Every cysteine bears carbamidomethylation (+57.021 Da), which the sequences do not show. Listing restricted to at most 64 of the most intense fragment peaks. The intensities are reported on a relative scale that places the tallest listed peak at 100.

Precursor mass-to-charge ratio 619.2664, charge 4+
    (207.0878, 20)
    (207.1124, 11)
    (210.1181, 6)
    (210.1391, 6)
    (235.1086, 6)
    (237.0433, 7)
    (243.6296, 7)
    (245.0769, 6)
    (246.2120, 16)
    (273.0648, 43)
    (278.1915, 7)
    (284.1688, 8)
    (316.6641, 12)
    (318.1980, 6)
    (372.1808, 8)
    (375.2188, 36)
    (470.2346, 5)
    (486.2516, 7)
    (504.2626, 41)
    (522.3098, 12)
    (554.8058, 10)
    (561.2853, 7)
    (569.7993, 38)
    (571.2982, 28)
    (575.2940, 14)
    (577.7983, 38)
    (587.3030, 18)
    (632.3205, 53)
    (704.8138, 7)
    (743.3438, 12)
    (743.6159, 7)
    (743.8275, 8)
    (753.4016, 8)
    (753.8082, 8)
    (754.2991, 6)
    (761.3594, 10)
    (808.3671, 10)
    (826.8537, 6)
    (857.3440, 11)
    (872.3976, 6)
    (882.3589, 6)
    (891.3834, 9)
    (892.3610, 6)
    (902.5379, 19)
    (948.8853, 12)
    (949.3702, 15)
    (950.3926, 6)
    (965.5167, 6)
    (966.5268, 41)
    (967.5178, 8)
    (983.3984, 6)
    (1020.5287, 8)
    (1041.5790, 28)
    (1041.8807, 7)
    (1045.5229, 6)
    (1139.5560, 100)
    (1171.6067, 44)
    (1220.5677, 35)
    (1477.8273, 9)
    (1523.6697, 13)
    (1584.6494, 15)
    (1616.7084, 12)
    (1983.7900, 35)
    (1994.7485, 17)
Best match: LK[Label:2H(4)]FSDEEDGR[Label:13C(6)]DS[Phospho]DEEGAEGHR[Label:13C(6)] [99%]
Mass error: -0.3 ppm
Share of listed intensity explained: 38%
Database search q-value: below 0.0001
Source protein: Protein PRRC2A (PRRC2A, P48634)
Taxon: Homo sapiens
Observed mass: 2473.036 Da
Residues whose order the peaks leave open: L1-K2, F3-S4, D5-D8, G9-D13, H20-R21
Peaks accounted for: 243.6296 [y4-18^2+], 246.2120 [b2], 316.6641 [y6^2+], 318.1980 [y2], 372.1808 [y7-18^2+], 375.2188 [y3], 486.2516 [y4-18], 504.2626 [y4], 575.2940 [y5], 632.3205 [y6], 704.8138 [y13-98^2+], 743.3438 [y7-18], 743.6159 [y19^3+], 743.8275 [b13-98^2+], 753.8082 [y13^2+], 761.3594 [y7], 808.3671 [b14-98^2+], 826.8537 [y15-98^2+], 857.3440 [b14^2+], 872.3976 [y8-18], 891.3834 [y16-98^2+], 948.8853 [y17-98^2+], 950.3926 [b16^2+], 1523.6697 [y14-98], 1584.6494 [b13], 1983.7900 [y18-98], 1994.7485 [y17]

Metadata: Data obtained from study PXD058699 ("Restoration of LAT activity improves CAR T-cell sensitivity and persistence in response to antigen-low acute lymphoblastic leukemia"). Species of origin: Homo sapiens. The sample was digested using trypsin. Spectra were acquired on Q Exactive HF-X. The peak lists were processed by MaxQuant, which moves fragments of known charge to their 1+ m/z.